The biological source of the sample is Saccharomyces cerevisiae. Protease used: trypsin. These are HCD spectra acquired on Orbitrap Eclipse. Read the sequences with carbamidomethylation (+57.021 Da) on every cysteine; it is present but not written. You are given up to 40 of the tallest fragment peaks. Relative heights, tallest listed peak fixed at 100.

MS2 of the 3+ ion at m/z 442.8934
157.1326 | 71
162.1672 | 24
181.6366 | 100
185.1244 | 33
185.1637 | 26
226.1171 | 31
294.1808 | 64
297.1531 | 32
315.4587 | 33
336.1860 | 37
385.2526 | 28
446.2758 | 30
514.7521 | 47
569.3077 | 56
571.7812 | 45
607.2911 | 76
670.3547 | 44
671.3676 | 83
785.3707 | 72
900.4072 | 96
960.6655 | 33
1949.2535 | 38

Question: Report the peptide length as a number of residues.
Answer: 11 residues.

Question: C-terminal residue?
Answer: K, that is, lysine.

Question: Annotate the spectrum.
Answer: y2 +FK = 294.1808, y4 +FQ = 569.3077, y5 +T = 670.3547, y6 +D = 785.3707, y7 +D = 900.4072, y8²⁺ +K = 514.7521, y9²⁺ +N = 571.7812, y10²⁺ +A = 607.2911, a2 = 157.1326

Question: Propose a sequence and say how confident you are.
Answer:
1. LANKDDTFQFK | almost certain, 99%

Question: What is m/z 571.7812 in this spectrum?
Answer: m/z 571.7812 is labelled y9²⁺, which refers to the last 9 residues (NKDDTFQFK), charge 2+.

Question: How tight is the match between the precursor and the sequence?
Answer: Compared with the calculated m/z (442.8945), the error amounts to -2.4 ppm.

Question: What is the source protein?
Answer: Cruciform DNA-recognizing protein 1 (CRP1, P38845), residues 51 to 61.

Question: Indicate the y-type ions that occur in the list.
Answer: y2, y4, y5, y6, y7, y8, y9 and y10.